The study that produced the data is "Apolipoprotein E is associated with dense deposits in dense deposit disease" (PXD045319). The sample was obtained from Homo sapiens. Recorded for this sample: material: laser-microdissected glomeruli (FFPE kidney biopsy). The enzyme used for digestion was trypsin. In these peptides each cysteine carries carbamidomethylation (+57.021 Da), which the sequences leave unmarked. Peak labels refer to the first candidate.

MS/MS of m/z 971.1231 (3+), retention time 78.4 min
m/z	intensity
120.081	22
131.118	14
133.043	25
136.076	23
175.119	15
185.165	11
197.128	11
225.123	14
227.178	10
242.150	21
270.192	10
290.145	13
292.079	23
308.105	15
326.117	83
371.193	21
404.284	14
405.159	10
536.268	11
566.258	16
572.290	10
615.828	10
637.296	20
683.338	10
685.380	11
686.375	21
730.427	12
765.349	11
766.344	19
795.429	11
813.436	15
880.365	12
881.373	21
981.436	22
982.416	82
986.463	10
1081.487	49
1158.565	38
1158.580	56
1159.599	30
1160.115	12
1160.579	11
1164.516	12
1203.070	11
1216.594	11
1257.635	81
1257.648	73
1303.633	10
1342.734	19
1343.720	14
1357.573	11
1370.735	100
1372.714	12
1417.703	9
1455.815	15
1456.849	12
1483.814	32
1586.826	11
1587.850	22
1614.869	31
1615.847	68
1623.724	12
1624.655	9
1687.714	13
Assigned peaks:
* 982.42 = y8
* 1081.49 = y9
* 120.08 = immonium F
* 881.37 = y7
* 371.19 = b3
* 242.15 = b2
* 637.30 = y5
* 766.34 = y6
* 566.26 = y4
* 813.44 = b7
* 175.12 = y1
* 225.12 = b2-NH3
* 290.15 = y2
* 1164.52 = y10-CH4SO
* 795.43 = b7-H2O
* 1357.57 = y11
* 683.34 = b6-NH3
Matches:
* LQELESLIANLGTGDEM[Oxidation]VTDQ[Deamidated]AFEDR: 0.90
Formula: C122H195N31O49S
Precursor error: +1.2 ppm
Matched intensity: 25%
Protein's organism: Homo sapiens
Order taken from the database: L1-Q2, L4-L7, I8-D15, E16-M17, F23-E24